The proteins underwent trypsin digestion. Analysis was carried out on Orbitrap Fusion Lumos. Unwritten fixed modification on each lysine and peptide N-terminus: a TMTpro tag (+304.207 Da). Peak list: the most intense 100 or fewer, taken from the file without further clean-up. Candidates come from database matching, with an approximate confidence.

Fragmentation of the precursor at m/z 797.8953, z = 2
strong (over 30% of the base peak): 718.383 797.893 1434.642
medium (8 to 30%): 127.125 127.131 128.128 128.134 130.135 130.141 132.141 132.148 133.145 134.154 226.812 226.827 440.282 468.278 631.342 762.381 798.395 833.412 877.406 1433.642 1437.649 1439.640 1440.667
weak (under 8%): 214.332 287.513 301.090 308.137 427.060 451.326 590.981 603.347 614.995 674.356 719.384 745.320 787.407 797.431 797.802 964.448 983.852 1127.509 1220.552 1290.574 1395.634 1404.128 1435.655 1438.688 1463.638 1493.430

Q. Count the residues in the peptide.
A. 10 residues in total.

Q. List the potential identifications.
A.
* YYMN(deam)TQNVTR: 99%

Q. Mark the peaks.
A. 718.38 y6, 833.41 y7, 964.45 y8, 1127.51 y9, 468.28 b1, 631.34 b2, 762.38 b3, 877.41 b4, 1220.55 b7, 440.28 a1, 603.35 a2, 797.89 precursor 2+, 127.13 reporter ion, 127.13 reporter ion, 128.13 reporter ion, 128.13 reporter ion, 130.14 reporter ion, 130.14 reporter ion, 132.14 reporter ion, 132.15 reporter ion, 133.15 reporter ion, 134.15 reporter ion, 719.38 y6 iso1, 798.40 precursor 2+ iso1

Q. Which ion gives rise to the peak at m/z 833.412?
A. It is y7 at m/z 833.412: the last 7 residues (NTQNVTR), charge 1+.

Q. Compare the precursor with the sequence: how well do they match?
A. The m/z calculates to 797.8964, so the error is -1.3 ppm.

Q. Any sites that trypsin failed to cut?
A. None present.

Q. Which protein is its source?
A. Outer membrane protein beta-barrel domain-containing protein (Bd1946, Q6MLR1), residues 150 to 159.